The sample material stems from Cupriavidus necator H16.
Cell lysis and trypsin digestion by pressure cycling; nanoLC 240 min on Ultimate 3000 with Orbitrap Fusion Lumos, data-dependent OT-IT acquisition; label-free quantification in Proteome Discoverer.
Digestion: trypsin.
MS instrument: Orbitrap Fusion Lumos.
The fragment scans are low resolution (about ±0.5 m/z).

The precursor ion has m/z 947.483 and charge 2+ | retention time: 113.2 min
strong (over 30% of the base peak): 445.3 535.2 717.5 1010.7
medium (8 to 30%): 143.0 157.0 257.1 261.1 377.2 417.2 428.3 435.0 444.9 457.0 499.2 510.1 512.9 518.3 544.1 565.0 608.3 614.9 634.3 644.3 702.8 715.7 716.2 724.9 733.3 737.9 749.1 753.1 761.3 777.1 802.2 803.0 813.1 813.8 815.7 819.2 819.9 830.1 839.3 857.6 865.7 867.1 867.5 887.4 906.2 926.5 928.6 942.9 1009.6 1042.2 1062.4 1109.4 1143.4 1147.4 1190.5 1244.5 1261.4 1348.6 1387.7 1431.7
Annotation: y4 (535.2); y5 (634.3); y6 (733.3); y11 (1261.4); y12 (1348.6); b2 (261.1); b10 (1062.4); y2-H2O (257.1); y11-NH3 (1244.5); b11-H2O (1143.4); a5 or y4-NH3 (518.3)
Leading candidate: IFDGLSEDGQVVVPYQK [fairly confident, 90%]
Formula: C86H132N20O28 | Explained intensity: 24% | Bond coverage: 7 of 16 | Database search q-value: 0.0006 | Protein: VOC family protein (H16_B1645, Q0K0P4) | Protein positions: 96-112 | Organism: Cupriavidus necator | Precursor neutral mass: 1892.951 Da | Order not fixed by the main ion series: I1-F2, D3-L5, E7-Q10, P14-K17